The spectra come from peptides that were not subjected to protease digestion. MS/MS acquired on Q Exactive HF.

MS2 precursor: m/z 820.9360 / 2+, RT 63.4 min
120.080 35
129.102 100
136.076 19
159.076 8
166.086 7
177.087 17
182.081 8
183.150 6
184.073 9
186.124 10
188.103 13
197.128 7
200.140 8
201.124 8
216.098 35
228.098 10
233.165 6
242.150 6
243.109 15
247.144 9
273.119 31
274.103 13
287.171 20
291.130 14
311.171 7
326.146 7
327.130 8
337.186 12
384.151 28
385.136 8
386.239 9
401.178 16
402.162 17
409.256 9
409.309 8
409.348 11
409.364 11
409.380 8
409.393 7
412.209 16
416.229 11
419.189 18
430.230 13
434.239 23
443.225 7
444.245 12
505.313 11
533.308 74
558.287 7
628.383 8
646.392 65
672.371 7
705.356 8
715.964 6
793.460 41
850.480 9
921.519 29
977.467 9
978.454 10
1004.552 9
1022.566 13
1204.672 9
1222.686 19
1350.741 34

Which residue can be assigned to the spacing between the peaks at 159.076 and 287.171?
The spacing comes out at 128.095. That corresponds to lysine (K), residue mass 128.095.

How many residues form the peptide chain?
A total of 16 residues.

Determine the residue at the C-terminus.
The residue is glycine (G).

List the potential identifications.
1. TGKFVIFGATSLQNTG - confident, 99%

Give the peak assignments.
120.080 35 immonium F
129.102 100 none
136.076 19 none
159.076 8 b2
166.086 7 none
177.087 17 y2
182.081 8 none
183.150 6 none
184.073 9 none
186.124 10 int. GK
188.103 13 int. NT-CO
197.128 7 none
200.140 8 none
201.124 8 int. SL
216.098 35 int. NT
228.098 10 none
233.165 6 none
242.150 6 int. LQ
243.109 15 int. QN
247.144 9 int. FV
273.119 31 y3-H2O
274.103 13 y3-NH3
287.171 20 b3
291.130 14 y3
311.171 7 none
326.146 7 none
327.130 8 none
337.186 12 none
384.151 28 none
385.136 8 none
386.239 9 none
401.178 16 y4-H2O
402.162 17 y4-NH3
409.256 9 none
409.309 8 none
409.348 11 none
409.364 11 none
409.380 8 none
409.393 7 none
412.209 16 none
416.229 11 b4-H2O
419.189 18 y4
430.230 13 int. TSLQ
434.239 23 b4
443.225 7 int. SLQN
444.245 12 none
505.313 11 a5
533.308 74 b5
558.287 7 none
628.383 8 b6-H2O
646.392 65 b6
672.371 7 none
705.356 8 none
715.964 6 none
793.460 41 b7
850.480 9 b8
921.519 29 b9
977.467 9 y10-H2O
978.454 10 y10-NH3
1004.552 9 b10-H2O
1022.566 13 b10
1204.672 9 b12-H2O
1222.686 19 b12
1350.741 34 b13

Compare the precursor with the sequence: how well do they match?
The expected m/z is 820.9358, making the error +0.3 ppm.

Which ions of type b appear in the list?
b2, b3, b4, b5, b6, b7, b8, b9, b10, b12 and b13.

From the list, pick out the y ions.
y2, y3 and y4.

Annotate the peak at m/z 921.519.
m/z 921.519 corresponds to b9, i.e. the first 9 residues (TGKFVIFGA), charge 1+.